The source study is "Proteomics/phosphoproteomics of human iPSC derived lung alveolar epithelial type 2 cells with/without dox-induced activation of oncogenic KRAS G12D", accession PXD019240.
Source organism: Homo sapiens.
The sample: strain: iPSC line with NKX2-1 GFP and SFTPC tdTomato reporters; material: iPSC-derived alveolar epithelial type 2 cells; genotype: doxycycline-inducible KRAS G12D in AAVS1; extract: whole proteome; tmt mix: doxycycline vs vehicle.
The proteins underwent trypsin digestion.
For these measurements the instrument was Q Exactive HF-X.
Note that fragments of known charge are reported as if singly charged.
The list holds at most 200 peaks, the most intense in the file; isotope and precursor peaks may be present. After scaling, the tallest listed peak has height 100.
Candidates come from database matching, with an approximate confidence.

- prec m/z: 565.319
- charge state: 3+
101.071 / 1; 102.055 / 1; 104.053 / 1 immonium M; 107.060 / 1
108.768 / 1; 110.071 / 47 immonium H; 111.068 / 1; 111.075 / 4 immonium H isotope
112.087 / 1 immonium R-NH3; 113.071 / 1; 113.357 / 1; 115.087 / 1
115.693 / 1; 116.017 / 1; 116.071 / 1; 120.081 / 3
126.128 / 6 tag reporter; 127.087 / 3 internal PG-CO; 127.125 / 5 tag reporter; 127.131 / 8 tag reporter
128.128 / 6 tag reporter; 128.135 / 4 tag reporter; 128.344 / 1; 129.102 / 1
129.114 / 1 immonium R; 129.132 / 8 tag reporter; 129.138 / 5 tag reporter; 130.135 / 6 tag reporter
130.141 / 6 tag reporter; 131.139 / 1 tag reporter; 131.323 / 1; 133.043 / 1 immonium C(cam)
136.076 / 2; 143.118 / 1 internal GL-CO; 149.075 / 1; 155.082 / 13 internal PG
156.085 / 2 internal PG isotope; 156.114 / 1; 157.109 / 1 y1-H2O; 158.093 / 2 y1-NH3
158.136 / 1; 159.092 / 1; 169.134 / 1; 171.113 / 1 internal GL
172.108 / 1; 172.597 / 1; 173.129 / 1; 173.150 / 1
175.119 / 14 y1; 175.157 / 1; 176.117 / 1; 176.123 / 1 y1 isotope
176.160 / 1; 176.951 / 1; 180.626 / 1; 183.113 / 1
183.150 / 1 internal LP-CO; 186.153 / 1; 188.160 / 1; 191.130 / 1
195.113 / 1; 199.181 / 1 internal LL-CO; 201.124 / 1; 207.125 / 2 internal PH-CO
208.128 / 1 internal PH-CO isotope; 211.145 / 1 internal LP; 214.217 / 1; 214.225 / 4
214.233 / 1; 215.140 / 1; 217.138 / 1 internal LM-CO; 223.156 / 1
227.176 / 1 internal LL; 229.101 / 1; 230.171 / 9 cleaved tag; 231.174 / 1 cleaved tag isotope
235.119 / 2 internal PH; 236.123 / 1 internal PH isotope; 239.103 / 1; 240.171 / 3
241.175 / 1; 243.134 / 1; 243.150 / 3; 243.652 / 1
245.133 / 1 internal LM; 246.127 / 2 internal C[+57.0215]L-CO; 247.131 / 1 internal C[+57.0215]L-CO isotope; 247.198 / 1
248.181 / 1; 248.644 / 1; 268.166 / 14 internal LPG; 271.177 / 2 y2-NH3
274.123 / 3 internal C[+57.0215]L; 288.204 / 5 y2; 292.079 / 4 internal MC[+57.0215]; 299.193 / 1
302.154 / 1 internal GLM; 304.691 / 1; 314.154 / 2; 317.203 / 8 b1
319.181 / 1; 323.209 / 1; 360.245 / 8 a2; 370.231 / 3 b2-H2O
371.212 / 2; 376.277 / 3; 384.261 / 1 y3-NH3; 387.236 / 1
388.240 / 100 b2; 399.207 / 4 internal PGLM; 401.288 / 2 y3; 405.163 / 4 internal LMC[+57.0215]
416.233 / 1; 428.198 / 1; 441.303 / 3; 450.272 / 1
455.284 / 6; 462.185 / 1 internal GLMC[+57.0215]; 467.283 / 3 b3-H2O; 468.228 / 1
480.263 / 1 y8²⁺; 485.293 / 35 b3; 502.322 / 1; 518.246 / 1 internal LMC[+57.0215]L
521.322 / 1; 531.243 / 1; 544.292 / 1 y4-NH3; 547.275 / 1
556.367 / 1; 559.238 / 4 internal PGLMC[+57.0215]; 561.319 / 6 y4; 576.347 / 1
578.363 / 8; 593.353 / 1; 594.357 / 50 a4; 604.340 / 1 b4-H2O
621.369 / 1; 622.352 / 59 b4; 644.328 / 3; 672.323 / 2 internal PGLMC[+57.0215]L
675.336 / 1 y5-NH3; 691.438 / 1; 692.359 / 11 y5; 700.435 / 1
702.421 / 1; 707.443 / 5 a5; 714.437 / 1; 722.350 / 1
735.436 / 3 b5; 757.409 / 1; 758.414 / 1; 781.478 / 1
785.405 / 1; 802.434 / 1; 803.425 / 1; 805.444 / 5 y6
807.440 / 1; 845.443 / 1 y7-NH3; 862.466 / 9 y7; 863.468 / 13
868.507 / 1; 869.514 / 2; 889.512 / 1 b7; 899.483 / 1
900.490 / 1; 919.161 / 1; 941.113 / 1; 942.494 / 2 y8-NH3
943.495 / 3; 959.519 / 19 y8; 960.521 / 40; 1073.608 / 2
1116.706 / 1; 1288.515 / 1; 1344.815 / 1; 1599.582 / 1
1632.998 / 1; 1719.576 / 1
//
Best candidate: [+229.1629]-SAPHLPGLMC[+57.0215]LLR, probability 0.99
Molecular formula: C72[13C]4H129N20[15N]O18S2
Matched intensity: 79%
Backbone bonds with an ion: 12 of 12
From protein: Proline-, glutamic acid- and leucine-rich protein 1 (PELP1, Q8IZL8)
Residues: 62-74